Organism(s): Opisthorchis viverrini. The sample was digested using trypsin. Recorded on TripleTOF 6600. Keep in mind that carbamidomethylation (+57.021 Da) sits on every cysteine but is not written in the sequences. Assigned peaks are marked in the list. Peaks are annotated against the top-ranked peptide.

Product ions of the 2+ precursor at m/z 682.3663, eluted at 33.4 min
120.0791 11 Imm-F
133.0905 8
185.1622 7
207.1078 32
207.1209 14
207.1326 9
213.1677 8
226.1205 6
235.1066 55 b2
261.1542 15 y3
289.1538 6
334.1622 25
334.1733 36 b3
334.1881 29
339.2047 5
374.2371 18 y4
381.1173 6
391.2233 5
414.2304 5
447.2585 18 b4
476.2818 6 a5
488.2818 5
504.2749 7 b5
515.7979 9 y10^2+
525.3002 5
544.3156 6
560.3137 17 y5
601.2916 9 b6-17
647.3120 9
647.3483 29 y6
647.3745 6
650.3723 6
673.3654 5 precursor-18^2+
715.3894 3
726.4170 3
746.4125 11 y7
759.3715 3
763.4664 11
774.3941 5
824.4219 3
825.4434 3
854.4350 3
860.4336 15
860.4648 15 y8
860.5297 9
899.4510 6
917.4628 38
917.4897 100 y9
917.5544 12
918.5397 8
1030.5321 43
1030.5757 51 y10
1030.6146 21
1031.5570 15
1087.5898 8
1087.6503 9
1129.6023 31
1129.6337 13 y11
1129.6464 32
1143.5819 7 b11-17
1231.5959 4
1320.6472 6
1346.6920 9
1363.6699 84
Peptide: SFVIGNVSWLGGK 99%
Modifications: none
Intensity explained: 43%
Backbone bonds with an ion: 9 of 12
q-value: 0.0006
Measured neutral mass: 1362.718 Da